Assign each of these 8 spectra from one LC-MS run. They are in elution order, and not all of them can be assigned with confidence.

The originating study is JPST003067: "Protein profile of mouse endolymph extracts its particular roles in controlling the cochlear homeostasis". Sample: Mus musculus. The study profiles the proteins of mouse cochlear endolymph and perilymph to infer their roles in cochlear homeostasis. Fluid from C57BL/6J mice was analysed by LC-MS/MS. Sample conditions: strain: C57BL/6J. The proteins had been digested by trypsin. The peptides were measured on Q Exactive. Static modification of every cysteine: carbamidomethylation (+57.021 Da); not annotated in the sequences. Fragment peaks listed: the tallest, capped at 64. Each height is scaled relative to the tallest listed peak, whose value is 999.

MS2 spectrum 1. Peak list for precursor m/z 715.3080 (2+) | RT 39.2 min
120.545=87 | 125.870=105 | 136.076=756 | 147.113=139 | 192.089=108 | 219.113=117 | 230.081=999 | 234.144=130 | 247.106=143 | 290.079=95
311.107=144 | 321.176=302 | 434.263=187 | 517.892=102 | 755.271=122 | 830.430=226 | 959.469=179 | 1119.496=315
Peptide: YM(+15.99)CENQAT(-18.01)ISSK - likely, 80%
Neutral mass: 1428.601 Da
Peak labels: y1 at 147.113, y2 at 234.144, y3 at 321.176, y4 at 434.263, y8 at 830.430, y9 at 959.469, y10 at 1119.496, b2 at 311.107, b2-CH4SO at 247.106, internal CE at 290.079, immonium Y at 136.076

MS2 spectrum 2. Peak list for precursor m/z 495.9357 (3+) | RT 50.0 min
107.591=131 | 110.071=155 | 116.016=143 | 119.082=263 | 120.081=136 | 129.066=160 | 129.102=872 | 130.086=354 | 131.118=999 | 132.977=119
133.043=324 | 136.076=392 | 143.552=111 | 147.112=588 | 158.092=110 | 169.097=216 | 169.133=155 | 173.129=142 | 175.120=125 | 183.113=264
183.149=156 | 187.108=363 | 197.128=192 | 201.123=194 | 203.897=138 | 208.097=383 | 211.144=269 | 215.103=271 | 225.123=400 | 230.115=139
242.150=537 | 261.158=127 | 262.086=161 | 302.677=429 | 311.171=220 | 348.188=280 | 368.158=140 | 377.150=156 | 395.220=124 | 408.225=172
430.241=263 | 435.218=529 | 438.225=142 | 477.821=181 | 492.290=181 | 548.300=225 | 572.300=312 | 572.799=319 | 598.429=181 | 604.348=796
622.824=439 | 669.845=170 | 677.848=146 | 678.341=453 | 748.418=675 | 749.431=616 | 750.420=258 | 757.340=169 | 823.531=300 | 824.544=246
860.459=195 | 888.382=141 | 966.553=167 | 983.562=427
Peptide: LQTCCD(-18.01)KPLLKK - very likely, 90%
Chemical formula: C64H112N18O18S2 | Intensity explained: 34% | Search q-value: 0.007 | Protein's organism: Mus musculus | Neutral mass: 1484.785 Da
Peak labels: y1 at 147.112, y5 at 598.429, y7 at 823.531, y8 at 983.562, y8 2+ at 492.290, y9 2+ at 572.300, y10 2+ at 622.824, b2 at 242.150, b7 at 888.382, y1-H2O at 129.102, y1-NH3 at 130.086, y8-NH3 at 966.553, y11-H2O 2+ at 677.848, y11-NH3 2+ at 678.341, b2-NH3 at 225.123, immonium C(cam) at 133.043, y9 2+ isotope at 572.799

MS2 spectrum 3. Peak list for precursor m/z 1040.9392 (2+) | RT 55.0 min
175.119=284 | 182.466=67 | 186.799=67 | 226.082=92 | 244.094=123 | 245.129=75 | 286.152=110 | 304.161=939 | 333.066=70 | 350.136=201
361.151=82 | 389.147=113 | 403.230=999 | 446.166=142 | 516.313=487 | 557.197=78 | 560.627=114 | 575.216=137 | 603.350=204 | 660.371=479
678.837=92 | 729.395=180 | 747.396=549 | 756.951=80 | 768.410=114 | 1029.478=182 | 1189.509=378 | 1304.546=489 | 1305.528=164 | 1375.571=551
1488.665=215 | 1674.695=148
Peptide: ENYGELADCCTKQEPE(-18.01)R - toss-up, 55%; alternatively ENYGELADCCTKQE(-18.01)PER - long shot, 25%; alternatively ENYGELADCCT(-18.01)KQEPER - long shot, 10%
Protein's organism: Mus musculus | Neutral mass: 2079.864 Da
Peak labels under the best match: y1 at 175.119, y2 at 286.152, y6 at 768.410, y8 at 1029.478, y9 at 1189.509, y10 at 1304.546, y11 at 1375.571, y12 at 1488.665, y14 at 1674.695, b2 at 244.094, b2-H2O at 226.082, b3-H2O at 389.147, b4-H2O at 446.166, b5-H2O at 575.216, internal YGE at 350.136

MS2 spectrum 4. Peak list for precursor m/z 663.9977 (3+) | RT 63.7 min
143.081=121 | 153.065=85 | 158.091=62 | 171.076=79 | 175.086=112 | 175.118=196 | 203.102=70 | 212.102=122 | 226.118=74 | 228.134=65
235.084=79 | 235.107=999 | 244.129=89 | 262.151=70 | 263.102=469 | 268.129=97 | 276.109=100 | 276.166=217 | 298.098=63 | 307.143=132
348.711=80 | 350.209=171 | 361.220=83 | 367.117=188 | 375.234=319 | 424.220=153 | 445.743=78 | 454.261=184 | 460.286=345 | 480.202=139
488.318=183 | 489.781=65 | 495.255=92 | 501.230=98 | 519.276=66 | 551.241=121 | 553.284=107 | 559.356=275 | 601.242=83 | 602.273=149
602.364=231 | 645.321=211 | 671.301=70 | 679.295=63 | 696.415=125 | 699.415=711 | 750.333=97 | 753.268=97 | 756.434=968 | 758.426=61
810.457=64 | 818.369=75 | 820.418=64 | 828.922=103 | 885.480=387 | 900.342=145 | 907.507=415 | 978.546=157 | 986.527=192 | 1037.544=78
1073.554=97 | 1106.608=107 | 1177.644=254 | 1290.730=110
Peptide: DFAS(-18.01)CHLAQAPNHVVVSR - very likely, 85%
Chemical formula: C86H132N28O25S | Intensity explained: 41% | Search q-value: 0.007 | Neutral mass: 1988.971 Da
Peak labels: y1 at 175.118, y2 at 262.151, y3 at 361.220, y4 at 460.286, y5 at 559.356, y6 at 696.415, y6 2+ at 348.711, y7 at 810.457, y8 at 907.507, y8 2+ at 454.261, y9 at 978.546, y9 2+ at 489.781, y10 at 1106.608, y11 at 1177.644, y12 at 1290.730, y15 2+ at 828.922, b2 at 263.102, y1-NH3 at 158.091, y8-NH3 2+ at 445.743, a2 at 235.107, internal S(-18.01)CH at 367.117, internal S(-18.01)CHL at 480.202

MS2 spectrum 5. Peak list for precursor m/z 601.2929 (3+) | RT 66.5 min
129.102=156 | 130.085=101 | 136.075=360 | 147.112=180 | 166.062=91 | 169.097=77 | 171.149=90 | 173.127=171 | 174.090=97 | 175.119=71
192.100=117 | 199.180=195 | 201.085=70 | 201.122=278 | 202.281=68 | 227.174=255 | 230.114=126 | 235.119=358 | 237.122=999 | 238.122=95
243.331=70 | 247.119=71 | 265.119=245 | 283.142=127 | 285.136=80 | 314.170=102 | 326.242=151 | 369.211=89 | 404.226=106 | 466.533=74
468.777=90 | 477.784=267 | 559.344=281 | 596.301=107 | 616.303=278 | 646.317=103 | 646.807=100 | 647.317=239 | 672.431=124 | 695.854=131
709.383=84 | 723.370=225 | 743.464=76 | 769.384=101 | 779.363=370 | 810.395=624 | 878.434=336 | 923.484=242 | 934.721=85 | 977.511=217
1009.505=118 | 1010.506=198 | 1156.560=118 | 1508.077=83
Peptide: TYFPHFDVS(-18.01)HGSAQVK - long shot, 15%; alternatively TYFPHFDVSHGS(-18.01)AQVK - long shot, 15%
Neutral mass: 1800.857 Da
Peak labels under the best match: y1 at 147.112, y10 at 1009.505, y11 at 1156.560, y12 2+ at 647.317, y13 2+ at 695.854, y14 2+ at 769.384, b2 at 265.119, y1-H2O at 129.102, y1-NH3 at 130.085, a2 at 237.122, immonium Y at 136.075

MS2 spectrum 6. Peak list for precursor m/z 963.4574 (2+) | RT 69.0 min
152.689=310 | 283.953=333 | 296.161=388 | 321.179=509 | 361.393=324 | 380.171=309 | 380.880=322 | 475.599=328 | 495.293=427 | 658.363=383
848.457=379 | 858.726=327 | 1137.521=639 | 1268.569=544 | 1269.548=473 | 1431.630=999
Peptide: AE(-18.01)LAKYMCENQATISSK - toss-up, 40%
Neutral mass: 1924.900 Da
Peak labels: y3 at 321.179, y8 at 848.457, y10 at 1137.521, y11 at 1268.569, y12 at 1431.630, b3 at 296.161, b5 at 495.293, b6 at 658.363

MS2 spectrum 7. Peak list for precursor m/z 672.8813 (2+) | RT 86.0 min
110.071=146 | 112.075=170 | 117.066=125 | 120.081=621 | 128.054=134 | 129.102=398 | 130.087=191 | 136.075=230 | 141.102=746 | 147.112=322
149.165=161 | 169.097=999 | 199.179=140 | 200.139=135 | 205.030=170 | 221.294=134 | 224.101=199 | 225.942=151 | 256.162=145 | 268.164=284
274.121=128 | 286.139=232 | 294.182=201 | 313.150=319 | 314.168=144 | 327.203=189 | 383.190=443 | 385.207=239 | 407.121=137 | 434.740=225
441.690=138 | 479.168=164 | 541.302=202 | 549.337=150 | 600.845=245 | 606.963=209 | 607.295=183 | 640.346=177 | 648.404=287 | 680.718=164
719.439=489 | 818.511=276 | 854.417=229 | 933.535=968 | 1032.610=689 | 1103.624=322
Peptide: GSPAVDVAVK(+27.99)VFK - very likely, 90%
Chemical formula: C62H101N15O18 | Intensity explained: 72% | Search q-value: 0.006 | Protein's organism: Mus musculus | Neutral mass: 1343.748 Da
Peak labels: y1 at 147.112, y2 at 294.182, y4 at 549.337, y5 at 648.404, y6 at 719.439, y7 at 818.511, y8 at 933.535, y9 at 1032.610, y10 at 1103.624, y11 2+ at 600.845, b4 at 313.150, y1-H2O at 129.102, y1-NH3 at 130.087, b3-H2O at 224.101, a2 at 117.066, internal PA-CO at 141.102, internal PA at 169.097, internal VK(+27.99) at 256.162, internal PAV at 268.164, internal AVD at 286.139, internal VDV at 314.168, internal AVK(+27.99) at 327.203, internal PAVD at 383.190, internal AVDV at 385.207, immonium F at 120.081

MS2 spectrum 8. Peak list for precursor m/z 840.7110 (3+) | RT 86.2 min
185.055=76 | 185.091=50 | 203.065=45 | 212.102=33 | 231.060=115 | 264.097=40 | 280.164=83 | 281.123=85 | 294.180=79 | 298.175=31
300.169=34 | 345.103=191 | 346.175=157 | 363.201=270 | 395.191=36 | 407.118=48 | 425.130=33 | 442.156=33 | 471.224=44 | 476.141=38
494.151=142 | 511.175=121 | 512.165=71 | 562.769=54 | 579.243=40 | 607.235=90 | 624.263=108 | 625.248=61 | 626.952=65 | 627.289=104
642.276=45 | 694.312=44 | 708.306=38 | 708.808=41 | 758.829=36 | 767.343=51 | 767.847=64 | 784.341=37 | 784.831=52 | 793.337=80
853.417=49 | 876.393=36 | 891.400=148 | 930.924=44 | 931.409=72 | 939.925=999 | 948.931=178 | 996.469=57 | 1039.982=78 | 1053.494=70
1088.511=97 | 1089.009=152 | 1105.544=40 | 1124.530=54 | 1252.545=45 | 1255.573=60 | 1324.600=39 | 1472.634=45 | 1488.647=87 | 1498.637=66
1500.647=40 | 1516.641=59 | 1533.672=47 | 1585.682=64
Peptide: DDNPSLPPFERPEAEAMCTS(-18.01)FK - long shot, 35%
Neutral mass: 2519.111 Da
Peak labels: y2 at 294.180, y3 at 363.201, y15 2+ at 891.400, y16 2+ at 939.925, y17 2+ at 996.469, y18 2+ at 1039.982, y19 2+ at 1088.511, b2 at 231.060, b3 at 345.103, b4 at 442.156, b6 at 642.276, b17 2+ at 948.931, y3-NH3 at 346.175, y16-H2O 2+ at 930.924, y16-NH3 2+ at 931.409, b4-NH3 at 425.130, b5-H2O at 511.175, b5-NH3 at 512.165, b6-H2O at 624.263, b6-NH3 at 625.248, a2 at 203.065, internal PS at 185.091, internal NP at 212.102, internal PSL-H2O at 280.164, internal PSL at 298.175, internal PPFE at 471.224, y19 2+ isotope at 1089.009